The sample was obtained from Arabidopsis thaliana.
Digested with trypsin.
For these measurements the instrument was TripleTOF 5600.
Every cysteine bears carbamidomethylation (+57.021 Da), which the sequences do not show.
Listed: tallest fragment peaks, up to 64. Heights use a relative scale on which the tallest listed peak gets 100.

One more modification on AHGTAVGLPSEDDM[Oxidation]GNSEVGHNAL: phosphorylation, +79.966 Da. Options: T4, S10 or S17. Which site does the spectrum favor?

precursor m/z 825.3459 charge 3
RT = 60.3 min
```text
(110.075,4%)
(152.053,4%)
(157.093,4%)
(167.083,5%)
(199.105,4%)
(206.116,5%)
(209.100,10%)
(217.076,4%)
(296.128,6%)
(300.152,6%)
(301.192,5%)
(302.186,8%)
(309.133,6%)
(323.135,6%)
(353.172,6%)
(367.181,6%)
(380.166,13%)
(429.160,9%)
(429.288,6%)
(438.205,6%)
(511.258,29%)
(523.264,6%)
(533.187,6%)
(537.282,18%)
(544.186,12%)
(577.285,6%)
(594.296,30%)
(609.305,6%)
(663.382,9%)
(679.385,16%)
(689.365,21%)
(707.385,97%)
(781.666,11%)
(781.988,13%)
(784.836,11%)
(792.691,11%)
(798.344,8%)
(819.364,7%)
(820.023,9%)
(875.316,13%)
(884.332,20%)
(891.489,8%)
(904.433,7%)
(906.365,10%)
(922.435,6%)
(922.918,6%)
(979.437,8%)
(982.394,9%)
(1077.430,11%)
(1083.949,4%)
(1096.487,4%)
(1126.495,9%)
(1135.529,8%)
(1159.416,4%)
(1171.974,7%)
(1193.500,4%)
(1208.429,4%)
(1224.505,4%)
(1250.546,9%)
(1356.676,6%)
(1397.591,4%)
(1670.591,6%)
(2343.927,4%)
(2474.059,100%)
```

The peptide is AHGTAVGLPSEDDM[Oxidation]GNS[Phospho]EVGHNAL; the site is S17. Ion(s) b16(2+) at 784.836, y8 at 906.365 and y10 at 1077.430: match for S17, no match for S10. On the basis of b7 at 594.296, b8 at 707.385 and y16(2+) at 884.332, the site that fits is S17, not T4.

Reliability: 0.99
Marked peaks: 209.100 -> b2, 300.152 -> y3-NH3, 380.166 -> GHNA internal, 429.160 -> PSED internal, 438.205 -> b5, 511.258 -> y5, 537.282 -> b6, 544.186 -> PSEDD internal, 594.296 -> b7, 679.385 -> a8, 689.365 -> b8-H2O, 707.385 -> b8, 784.836 -> b16(2+), 792.691 -> precursor-H3PO4(3+), 875.316 -> y16-H2O(2+), 884.332 -> y16(2+), 906.365 -> y8, 922.435 -> y9-H3PO4, 979.437 -> y10-H3PO4, 982.394 -> b19(2+), 1077.430 -> y10, 1126.495 -> y11-H3PO4, 1135.529 -> b12, 1171.974 -> b23(2+), 1193.500 -> y23-NH3(2+), 1250.546 -> b13, 1397.591 -> b14, 1670.591 -> y15